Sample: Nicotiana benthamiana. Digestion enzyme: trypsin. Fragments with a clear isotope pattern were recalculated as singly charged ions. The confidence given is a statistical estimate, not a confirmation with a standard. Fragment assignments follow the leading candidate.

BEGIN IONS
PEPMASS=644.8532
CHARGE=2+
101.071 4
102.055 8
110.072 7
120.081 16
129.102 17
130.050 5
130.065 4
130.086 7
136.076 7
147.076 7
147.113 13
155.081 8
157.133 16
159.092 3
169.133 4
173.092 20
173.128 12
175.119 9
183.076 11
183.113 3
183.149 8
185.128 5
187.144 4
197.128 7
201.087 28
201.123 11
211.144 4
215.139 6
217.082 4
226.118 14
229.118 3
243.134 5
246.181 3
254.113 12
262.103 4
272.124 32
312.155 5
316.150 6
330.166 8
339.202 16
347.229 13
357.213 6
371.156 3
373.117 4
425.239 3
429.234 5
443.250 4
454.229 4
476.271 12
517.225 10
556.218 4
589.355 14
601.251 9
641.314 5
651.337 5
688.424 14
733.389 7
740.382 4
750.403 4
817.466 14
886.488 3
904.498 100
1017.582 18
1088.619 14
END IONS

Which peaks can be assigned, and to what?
[(102.055, "a1"), (129.102, "y1-H2O"), (130.086, "y1-NH3"), (147.113, "y1"), (157.133, "internal AI-CO"), (173.092, "a2"), (173.128, "internal IS-CO"), (183.076, "b2-H2O"), (183.113, "internal IS-H2O"), (185.128, "internal AI"), (201.087, "b2"), (201.123, "internal IS"), (215.139, "internal IE-CO"), (217.082, "internal SE"), (229.118, "internal EV"), (243.134, "internal IE"), (246.181, "y2"), (254.113, "b3-H2O"), (272.124, "b3"), (312.155, "internal ISE-H2O"), (316.150, "internal SEV"), (330.166, "internal ISE"), (347.229, "y3"), (429.234, "internal ISEV"), (443.250, "internal VIET"), (454.229, "b5-H2O"), (476.271, "y4"), (589.355, "y5"), (688.424, "y6"), (817.466, "y7"), (886.488, "y8-H2O"), (904.498, "y8"), (1017.582, "y9"), (1088.619, "y10")]

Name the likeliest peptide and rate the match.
{"EAAISEVIETVK": 0.99}

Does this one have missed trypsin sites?
No site was missed.

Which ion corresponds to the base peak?
The ion at m/z 904.498 is y8, corresponding to the last 8 residues (SEVIETVK), charge 1+.